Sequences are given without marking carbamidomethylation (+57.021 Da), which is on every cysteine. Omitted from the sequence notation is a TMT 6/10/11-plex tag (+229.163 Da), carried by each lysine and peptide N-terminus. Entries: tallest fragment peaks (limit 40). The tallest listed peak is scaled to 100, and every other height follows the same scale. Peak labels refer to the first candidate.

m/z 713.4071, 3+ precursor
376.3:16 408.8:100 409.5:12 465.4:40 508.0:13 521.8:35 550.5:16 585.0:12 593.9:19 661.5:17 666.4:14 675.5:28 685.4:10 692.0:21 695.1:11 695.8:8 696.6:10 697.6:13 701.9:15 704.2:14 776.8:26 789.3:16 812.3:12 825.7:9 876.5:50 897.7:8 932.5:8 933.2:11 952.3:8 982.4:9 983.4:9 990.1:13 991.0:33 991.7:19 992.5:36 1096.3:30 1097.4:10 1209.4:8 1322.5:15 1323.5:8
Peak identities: 789.3: y(7), 952.3: y(8), 1096.3: y(10), 1209.4: y(11), 1322.5: y(12), 897.7: y(14)^2, 408.8: b(3)^2, 465.4: b(4)^2, 521.8: b(5)^2, 550.5: b(6)^2, 593.9: b(7)^2, 675.5: b(8)^2, 776.8: b(10)^2, 812.3: b(11)^2, 876.5: b(12)^2, 933.2: b(13)^2, 982.4: b(14)^2, 585.0: b(7)-H2O^2, 666.4: b(8)-H2O^2, 701.9: b(9)-H2O^2, 1097.4: y(10) isotope, 1323.5: y(12) isotope
Proposed peptide: NKDLIGSYAMAELVR
Reliability: 99%
Formula: C89[13C]8H162N22[15N]2O27S | Error: +1.1 ppm | Matched intensity: 64% | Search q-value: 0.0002 | Measured neutral mass: 2137.199 Da | Residues whose order the peaks leave open: K2-D3, A9-M10

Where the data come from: The sample was taken from Homo sapiens. Sample conditions: run type: fraction series; material: hiPSC-derived pancreatic endocrine cells and adult pancreatic islets (mixed in TMT pool); extract: basic pH reversed-phase peptide fraction. Proteins were subjected to digestion with trypsin. Data were collected with CID fragmentation on Orbitrap Fusion. Expect fragment mass errors of up to 0.5 m/z.